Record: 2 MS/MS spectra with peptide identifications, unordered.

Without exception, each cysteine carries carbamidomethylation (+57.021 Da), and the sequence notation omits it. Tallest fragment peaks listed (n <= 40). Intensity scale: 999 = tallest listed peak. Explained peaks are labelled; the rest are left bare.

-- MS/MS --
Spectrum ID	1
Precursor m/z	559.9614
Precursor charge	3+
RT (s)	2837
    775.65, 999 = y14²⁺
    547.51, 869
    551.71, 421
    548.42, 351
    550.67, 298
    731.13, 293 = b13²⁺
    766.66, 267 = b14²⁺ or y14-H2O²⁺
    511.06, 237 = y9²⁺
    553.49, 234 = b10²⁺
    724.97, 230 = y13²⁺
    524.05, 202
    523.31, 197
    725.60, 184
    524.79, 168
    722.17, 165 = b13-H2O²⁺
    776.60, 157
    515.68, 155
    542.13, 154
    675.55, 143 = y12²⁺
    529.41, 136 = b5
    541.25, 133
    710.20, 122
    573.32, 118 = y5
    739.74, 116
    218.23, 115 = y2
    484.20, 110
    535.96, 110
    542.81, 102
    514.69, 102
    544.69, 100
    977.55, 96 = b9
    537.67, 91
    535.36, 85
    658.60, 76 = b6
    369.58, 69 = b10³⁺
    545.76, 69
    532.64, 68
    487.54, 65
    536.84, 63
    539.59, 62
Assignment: KTVAEEFATKPEEAK
Chance of being right: 99%
Formula: C74H120N18O26
Explained intensity: 41%
Species: Saccharomyces cerevisiae
Peptide ends: one end was not made by the enzyme

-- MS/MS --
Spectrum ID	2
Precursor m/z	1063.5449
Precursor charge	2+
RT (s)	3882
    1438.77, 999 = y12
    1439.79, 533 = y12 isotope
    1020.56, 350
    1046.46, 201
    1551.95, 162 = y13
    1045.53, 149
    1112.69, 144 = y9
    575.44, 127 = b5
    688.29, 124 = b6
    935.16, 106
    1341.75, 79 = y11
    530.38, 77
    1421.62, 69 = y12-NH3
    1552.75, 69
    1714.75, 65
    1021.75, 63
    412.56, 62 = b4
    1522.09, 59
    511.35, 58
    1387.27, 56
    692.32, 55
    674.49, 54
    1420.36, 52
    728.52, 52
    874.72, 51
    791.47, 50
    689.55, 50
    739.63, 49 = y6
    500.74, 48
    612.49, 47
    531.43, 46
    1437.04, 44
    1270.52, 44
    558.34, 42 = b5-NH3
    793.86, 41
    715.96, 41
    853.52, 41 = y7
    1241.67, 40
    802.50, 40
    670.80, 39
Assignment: GIQIYIPTQCVNQSELEK(+6)
Chance of being right: 90%
Formula: C86[13C]6H150N24O31S
Explained intensity: 54%
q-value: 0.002
Species: Saccharomyces cerevisiae

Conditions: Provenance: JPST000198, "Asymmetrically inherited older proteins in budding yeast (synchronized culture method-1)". Taxon: Saccharomyces cerevisiae. Peptides were generated by digestion with trypsin. Instrument: LTQ Orbitrap. MS2 resolution: low (0.5 m/z tolerance).